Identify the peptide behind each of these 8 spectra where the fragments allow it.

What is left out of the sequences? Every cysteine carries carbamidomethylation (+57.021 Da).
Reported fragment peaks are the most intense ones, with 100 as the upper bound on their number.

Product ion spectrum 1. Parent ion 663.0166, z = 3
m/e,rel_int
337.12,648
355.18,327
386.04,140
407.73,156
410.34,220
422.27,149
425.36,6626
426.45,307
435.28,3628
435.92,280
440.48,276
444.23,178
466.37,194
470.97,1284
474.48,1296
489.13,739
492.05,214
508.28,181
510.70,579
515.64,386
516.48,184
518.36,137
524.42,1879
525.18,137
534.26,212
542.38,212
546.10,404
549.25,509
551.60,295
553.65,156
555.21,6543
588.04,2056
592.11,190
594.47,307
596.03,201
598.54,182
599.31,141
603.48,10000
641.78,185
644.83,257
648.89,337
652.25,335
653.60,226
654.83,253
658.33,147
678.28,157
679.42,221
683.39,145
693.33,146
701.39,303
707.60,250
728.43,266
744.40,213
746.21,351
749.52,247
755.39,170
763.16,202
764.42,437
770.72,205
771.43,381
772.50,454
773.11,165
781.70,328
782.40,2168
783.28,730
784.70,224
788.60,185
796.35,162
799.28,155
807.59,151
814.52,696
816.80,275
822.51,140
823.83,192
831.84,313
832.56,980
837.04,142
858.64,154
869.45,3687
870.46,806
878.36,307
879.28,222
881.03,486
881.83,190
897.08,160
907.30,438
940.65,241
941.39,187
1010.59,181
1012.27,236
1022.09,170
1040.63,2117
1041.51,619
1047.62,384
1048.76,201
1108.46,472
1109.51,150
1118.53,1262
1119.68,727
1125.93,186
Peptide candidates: {"AGPPYAGPAPAPGVVVQPEGR": "25%"}
Neutral mass: 1986.028 Da
Peaks accounted for: y9++ at 470.97 | b12++ at 524.42 | y11++ at 555.21 | y12++ at 603.48 | b9-H2O at 764.42 | b9 at 782.40 | b9 isotope at 783.28 | b19-H2O++ at 869.45 | y9 at 940.65 | b12 at 1047.62 | b12 isotope at 1048.76

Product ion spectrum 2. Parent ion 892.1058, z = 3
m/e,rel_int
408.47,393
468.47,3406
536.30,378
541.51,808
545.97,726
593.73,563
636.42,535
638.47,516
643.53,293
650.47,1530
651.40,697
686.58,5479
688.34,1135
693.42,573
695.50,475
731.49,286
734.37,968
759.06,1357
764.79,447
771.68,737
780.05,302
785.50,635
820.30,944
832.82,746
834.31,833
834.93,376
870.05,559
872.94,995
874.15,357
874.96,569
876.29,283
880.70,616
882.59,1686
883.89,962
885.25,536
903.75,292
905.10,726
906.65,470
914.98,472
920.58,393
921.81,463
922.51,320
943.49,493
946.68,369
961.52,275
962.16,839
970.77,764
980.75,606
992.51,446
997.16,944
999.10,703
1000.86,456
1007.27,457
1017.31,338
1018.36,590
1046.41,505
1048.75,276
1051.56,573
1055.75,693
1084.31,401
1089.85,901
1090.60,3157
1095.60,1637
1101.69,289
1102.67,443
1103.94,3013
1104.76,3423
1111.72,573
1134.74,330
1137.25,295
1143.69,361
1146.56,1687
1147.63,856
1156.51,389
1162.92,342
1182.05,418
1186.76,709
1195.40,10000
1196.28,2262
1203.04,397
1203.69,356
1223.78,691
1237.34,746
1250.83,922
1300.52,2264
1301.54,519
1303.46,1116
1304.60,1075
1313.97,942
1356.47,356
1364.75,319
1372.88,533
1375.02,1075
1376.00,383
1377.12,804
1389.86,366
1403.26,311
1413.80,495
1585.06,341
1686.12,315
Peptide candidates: {"WVPPSDGHDAAGLAPLPSS(+79.97)TGLPPVR": "50%", "WVPPSDGHDAAGLAPLPSST(+79.97)GLPPVR": "35%", "WVPPSDGHDAAGLAPLPS(+79.97)STGLPPVR": "15%"}
Same sequence; the site is what is uncertain.
Neutral mass: 2673.296 Da
Peaks accounted for (best match): y4 at 468.47 | y6 at 638.47 | y13++ at 686.58 | y14-H2O++ or y14-NH3++ at 734.37 | y15++ at 771.68 | y8 at 906.65 | y10-H3PO4 at 992.51 | y20++ at 997.16 | y10 at 1090.60 | b22++ or b23-H3PO4++ at 1103.94 | y23++ or y24-H3PO4++ at 1146.56 | y24++ at 1195.40 | y11 at 1203.69 | b25++ at 1250.83 | y12 at 1300.52 | y12 isotope at 1301.54 | b13 at 1303.46 | b13 isotope at 1304.60

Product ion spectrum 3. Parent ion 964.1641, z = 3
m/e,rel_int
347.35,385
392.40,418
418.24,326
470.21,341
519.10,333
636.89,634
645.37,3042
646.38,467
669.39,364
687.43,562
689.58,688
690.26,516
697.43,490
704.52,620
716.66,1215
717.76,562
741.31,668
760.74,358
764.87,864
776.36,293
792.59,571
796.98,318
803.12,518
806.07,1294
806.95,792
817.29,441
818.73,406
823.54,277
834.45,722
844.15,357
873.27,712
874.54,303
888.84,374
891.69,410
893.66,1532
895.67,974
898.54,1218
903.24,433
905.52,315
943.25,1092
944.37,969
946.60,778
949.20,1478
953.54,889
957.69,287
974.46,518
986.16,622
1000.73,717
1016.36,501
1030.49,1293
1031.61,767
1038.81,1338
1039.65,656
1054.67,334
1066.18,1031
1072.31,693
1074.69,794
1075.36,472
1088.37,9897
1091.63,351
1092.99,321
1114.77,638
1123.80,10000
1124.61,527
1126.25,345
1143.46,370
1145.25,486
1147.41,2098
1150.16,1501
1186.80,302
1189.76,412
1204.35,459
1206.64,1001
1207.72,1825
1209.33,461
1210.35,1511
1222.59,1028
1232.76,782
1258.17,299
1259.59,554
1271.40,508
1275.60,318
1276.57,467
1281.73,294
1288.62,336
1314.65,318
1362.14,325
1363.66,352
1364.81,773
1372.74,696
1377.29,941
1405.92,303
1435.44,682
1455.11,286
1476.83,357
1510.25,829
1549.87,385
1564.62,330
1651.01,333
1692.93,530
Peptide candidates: {"RTAS(+79.97)TVGQLALQQAAAAAASGAVAPATASAK": "55%", "RTAST(+79.97)VGQLALQQAAAAAASGAVAPATASAK": "30%", "RT(+79.97)ASTVGQLALQQAAAAAASGAVAPATASAK": "15%"}
Same sequence; the site is what is uncertain.
Neutral mass: 2889.470 Da
Peaks accounted for (best match): b8-H3PO4++ at 392.40 | y7 at 645.37 | y7 isotope at 646.38 | b14-H3PO4++ at 704.52 | b18++ at 895.67 | y11 at 943.25 | y22++ at 949.20 | b20++ at 974.46 | y12 at 1030.49 | y12 isotope at 1031.61 | b22++ at 1038.81 | b24-H3PO4++ at 1074.69 | b23++ at 1088.37 | b24++ at 1123.80 | y26++ at 1147.41 | b26++ at 1207.72 | b27-H3PO4++ at 1209.33 | y28-H3PO4++ at 1232.76 | b27++ at 1258.17 | y28++ at 1281.73 | y16 at 1314.65 | b30++ at 1372.74 | b16-H3PO4 at 1549.87

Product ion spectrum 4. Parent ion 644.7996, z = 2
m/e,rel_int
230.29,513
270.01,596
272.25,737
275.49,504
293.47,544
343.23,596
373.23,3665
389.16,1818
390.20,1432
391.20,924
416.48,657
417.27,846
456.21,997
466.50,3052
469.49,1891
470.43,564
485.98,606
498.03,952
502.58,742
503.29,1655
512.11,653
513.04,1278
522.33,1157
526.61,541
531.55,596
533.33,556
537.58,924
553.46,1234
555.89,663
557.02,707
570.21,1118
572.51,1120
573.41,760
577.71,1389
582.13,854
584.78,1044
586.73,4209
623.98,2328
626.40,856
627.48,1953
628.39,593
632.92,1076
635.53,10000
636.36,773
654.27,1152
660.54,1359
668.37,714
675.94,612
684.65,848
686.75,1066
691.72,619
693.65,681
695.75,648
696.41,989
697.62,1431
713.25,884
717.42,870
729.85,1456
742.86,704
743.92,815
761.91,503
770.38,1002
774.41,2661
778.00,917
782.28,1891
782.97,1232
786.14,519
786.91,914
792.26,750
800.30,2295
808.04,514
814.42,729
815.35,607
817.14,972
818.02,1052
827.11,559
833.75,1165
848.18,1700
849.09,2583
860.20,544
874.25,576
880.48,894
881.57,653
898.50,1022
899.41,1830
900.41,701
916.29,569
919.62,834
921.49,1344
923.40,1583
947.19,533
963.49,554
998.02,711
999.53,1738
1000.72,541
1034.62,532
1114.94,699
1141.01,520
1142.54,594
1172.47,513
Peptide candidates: {"S(+79.97)SLFGGSSLTPR": "60%", "SS(+79.97)LFGGSSLTPR": "35%"}
Same sequence; the site is what is uncertain.
Neutral mass: 1287.585 Da
Peaks accounted for (best match): b3-H3PO4 at 270.01 | y2 at 272.25 | y3 at 373.23 | b4-H3PO4 at 417.27 | precursor-H2O++ at 635.53 | y6 at 660.54 | y7 at 717.42 | y8 at 774.41 | b9-H2O at 898.50 | b9 at 916.29 | y9 at 921.49 | b10-H2O at 999.53 | b10-H2O isotope at 1000.72 | y10 at 1034.62

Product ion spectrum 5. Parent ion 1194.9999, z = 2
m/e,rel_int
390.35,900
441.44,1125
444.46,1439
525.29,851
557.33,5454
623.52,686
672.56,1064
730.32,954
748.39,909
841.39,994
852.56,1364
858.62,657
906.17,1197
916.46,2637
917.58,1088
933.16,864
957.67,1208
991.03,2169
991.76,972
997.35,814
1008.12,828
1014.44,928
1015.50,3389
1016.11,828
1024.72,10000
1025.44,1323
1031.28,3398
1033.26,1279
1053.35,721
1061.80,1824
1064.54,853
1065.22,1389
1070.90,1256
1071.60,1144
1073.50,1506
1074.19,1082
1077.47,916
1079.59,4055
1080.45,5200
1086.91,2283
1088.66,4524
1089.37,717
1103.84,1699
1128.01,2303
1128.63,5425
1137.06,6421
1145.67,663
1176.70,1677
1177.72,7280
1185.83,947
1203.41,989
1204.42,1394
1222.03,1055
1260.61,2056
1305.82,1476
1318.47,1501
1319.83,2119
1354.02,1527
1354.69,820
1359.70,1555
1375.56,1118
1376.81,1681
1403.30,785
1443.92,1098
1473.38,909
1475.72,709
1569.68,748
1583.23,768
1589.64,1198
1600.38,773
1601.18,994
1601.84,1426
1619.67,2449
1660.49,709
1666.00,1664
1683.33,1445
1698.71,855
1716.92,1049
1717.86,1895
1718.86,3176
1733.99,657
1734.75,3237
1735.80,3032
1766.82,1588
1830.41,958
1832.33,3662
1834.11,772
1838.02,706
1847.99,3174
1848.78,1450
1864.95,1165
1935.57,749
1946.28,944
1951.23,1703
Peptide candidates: {"DKPLATYS(+79.97)DDGDDEDDLPLSK": "60%", "DKPLAT(+79.97)YSDDGDDEDDLPLSK": "35%"}
Same sequence; the site is what is uncertain.
Neutral mass: 2387.985 Da
Peaks accounted for (best match): y4 at 444.46 | b5 at 525.29 | y5 at 557.33 | y6 at 672.56 | b8-H3PO4 at 858.62 | y8 at 916.46 | y8 isotope at 917.58 | y16++ at 933.16 | y9-NH3 at 1014.44 | y19-H3PO4++ or y18++ at 1024.72 | y9 at 1031.28 | b9-H2O at 1053.35 | b9 at 1071.60 | y20-H3PO4++ or b10-H3PO4 at 1088.66 | b11-H3PO4 at 1145.67 | precursor-H2O++ at 1185.83 | y11 at 1203.41 | b12-H3PO4 at 1260.61 | y12 at 1318.47 | b13-H3PO4 at 1375.56 | b13 at 1473.38 | y14 at 1600.38 | b15-H3PO4 at 1619.67 | b16-H3PO4 at 1734.75 | b16-H3PO4 isotope at 1735.80 | y16-H3PO4 at 1766.82 | b16 at 1832.33 | y17-H3PO4 at 1838.02 | y17 at 1935.57

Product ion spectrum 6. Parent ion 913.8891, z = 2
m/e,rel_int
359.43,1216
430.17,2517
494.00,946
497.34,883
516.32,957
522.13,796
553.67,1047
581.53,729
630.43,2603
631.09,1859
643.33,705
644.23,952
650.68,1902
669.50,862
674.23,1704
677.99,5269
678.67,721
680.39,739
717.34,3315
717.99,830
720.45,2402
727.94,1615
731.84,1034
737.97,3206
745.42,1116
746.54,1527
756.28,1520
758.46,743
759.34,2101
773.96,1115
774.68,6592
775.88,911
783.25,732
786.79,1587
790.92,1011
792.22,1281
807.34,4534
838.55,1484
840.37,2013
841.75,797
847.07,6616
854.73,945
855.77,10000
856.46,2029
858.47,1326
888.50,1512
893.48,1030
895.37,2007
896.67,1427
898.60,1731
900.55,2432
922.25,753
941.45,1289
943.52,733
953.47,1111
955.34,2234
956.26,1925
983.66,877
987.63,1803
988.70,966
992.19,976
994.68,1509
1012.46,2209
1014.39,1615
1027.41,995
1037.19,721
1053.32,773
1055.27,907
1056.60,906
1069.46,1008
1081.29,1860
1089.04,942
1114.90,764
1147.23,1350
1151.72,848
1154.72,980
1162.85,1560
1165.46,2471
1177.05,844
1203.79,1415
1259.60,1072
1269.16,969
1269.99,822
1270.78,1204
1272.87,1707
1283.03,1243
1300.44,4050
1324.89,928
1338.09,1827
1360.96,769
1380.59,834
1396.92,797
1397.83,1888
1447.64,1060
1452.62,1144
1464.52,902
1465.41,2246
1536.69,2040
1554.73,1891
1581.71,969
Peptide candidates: {"LYDS(+79.97)GGS(+79.97)NVGSSIALAR": "95%"}
Explained intensity: 21%
Neutral mass: 1825.764 Da
Peaks accounted for: y3 at 359.43 | y4 at 430.17 | y6 at 630.43 | y7 at 717.34 | y8 at 774.68 | b7 at 840.37 | b8-H3PO4 at 856.46 | b9-H3PO4 at 955.34 | y10 at 987.63 | y10 isotope at 988.70 | b10-H3PO4 at 1012.46 | b9 at 1053.32 | y11-H3PO4 at 1056.60 | y11 at 1154.72 | b13-NH3 at 1380.59 | y15-H3PO4 at 1452.62 | b16-H3PO4 at 1554.73 | b15 at 1581.71

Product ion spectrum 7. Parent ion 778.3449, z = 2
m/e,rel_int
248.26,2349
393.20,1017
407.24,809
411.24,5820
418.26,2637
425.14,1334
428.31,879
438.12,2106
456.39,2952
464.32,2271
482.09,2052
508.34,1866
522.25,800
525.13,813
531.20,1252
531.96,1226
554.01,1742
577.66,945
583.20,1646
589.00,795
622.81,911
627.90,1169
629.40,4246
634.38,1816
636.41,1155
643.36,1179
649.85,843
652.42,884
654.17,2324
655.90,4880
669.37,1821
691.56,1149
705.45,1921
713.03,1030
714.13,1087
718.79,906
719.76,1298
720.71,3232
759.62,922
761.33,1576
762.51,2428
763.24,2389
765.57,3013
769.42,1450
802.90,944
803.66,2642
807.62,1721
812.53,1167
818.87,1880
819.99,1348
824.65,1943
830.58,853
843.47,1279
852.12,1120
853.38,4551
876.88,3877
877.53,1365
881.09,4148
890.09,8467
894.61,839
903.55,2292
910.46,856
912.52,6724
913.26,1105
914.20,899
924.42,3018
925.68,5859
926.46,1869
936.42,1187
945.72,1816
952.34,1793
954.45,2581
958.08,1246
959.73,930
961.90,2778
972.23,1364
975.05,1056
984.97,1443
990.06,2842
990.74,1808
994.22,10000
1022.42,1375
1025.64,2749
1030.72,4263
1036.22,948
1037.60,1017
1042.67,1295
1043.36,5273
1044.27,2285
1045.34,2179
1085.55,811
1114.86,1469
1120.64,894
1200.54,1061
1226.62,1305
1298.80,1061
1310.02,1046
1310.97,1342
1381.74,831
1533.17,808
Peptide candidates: {"DAAS(+79.97)TPDLAGLMTGR": "80%", "DAAST(+79.97)PDLAGLMTGR": "15%"}
Same sequence; the site is what is uncertain.
Neutral mass: 1554.675 Da
Peaks accounted for (best match): b4-H2O at 407.24 | b4 at 425.14 | b5-H3PO4 at 428.31 | y4 at 464.32 | b6-H3PO4 at 525.13 | y6 at 634.38 | y12++ at 649.85 | y7 at 705.45 | y14++ at 720.71 | precursor-H2O++ at 769.42 | y10 at 1030.72 | y12-H3PO4 at 1200.54 | b13-H3PO4 at 1226.62 | b14 at 1381.74

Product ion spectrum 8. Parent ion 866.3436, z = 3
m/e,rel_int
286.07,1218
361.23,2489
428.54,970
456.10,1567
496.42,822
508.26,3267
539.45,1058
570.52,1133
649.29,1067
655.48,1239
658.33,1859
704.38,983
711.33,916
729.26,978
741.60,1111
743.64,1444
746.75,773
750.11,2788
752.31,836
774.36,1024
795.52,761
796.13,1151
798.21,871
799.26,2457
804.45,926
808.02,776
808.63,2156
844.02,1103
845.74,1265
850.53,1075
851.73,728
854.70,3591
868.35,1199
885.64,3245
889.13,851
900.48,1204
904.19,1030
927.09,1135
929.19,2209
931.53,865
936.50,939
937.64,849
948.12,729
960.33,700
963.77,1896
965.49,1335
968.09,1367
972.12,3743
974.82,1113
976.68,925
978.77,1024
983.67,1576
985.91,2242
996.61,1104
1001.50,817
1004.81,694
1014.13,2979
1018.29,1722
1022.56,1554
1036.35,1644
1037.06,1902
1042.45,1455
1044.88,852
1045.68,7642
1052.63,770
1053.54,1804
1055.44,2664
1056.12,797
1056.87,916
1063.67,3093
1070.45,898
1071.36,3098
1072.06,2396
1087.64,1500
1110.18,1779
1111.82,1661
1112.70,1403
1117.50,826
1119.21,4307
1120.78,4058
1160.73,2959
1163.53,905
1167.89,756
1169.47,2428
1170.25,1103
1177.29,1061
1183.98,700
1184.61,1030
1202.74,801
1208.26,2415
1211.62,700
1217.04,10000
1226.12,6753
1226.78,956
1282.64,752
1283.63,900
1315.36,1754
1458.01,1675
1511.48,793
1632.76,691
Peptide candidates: {"GLGEVGGGGGGEDGS(+79.97)EDSDDDFFTLK": "85%", "GLGEVGGGGGGEDGSEDS(+79.97)DDDFFTLK": "15%"}
Same sequence; the site is what is uncertain.
Explained intensity: 45%
Neutral mass: 2596.009 Da
Peaks accounted for (best match): y3 at 361.23 | b5 at 456.10 | y4 at 508.26 | b16-H3PO4++ at 649.29 | y5 at 655.48 | b17-H2O++ at 746.75 | y6-H2O at 752.31 | b11 at 798.21 | b18++ at 799.26 | b19-H3PO4++ at 808.02 | y7-NH3 at 868.35 | y7 at 885.64 | y15++ at 900.48 | y16++ at 929.19 | y19-H3PO4++ at 965.49 | b21++ at 972.12 | y18++ at 985.91 | b22-H3PO4++ at 996.61 | y21-H3PO4++ at 1022.56 | b22-H2O++ at 1036.35 | b13 at 1042.45 | b22++ at 1045.68 | y21++ at 1071.36 | y9 at 1087.64 | b23++ at 1119.21 | y22++ or b24-H3PO4++ at 1120.78 | b24++ at 1169.47 | b25-H2O++ at 1217.04 | b25++ at 1226.12

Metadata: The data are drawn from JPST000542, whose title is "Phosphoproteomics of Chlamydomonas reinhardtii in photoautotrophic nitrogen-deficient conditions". The sample: organism: Chlamydomonas reinhardtii; material: cells; genotype: tar1-1 mutant; medium: photoautotrophic, nitrogen-deficient, air with 5% CO2. The protease used was trypsin. MS instrument: LTQ Orbitrap. MS2 resolution: low (0.5 m/z tolerance).